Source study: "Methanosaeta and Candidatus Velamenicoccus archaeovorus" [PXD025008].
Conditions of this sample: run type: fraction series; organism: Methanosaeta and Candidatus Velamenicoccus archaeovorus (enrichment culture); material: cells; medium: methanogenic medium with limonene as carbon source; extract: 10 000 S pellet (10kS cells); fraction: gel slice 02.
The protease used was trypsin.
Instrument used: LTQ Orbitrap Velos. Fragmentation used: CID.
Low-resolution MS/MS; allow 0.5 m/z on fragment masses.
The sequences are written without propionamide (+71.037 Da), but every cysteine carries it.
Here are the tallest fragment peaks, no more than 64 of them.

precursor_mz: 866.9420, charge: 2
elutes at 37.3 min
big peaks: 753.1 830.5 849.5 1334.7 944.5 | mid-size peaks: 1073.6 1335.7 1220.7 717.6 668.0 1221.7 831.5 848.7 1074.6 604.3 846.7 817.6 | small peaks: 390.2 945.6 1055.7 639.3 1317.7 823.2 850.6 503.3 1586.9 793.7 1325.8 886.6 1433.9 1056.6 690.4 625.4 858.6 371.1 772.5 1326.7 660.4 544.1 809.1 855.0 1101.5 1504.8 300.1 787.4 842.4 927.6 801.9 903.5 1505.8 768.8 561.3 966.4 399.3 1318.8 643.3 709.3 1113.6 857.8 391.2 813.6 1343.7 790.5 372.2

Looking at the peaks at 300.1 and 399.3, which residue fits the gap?
The interval measures 99.2 and matches valine (V), residue mass 99.1.

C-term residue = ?
Lysine (K)

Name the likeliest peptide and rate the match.
1) VEAVNFENPETIKDK	99%

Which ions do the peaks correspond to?
300.1 is b3, 390.2 is y3, 391.2 is y3 isotope, 399.3 is b4, 503.3 is y4, 604.3 is y5, 643.3 is b6-NH3, 660.4 is b6, 668.0 is y11^2, 717.6 is y12^2, 753.1 is y13^2, 772.5 is b7-NH3, 813.6 is y7-NH3, 817.6 is y14^2, 830.5 is y7, 831.5 is y7 isotope, 903.5 is b8, 927.6 is y8-NH3, 944.5 is y8, 945.6 is y8 isotope, 1073.6 is y9, 1074.6 is y9 isotope, 1101.5 is a10, 1220.7 is y10, 1221.7 is y10 isotope, 1317.7 is y11-NH3, 1318.8 is y11-NH3 isotope, 1334.7 is y11, 1335.7 is y11 isotope, 1343.7 is b12, 1433.9 is y12, 1504.8 is y13, 1505.8 is y13 isotope, 1586.9 is b14

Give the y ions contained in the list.
y3, y4, y5, y7, y8, y9, y10, y11, y12, y13 and y14.

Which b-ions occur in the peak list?
b3, b4, b6, b8, b12 and b14.

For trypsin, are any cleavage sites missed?
1, on the C-terminal side of K13.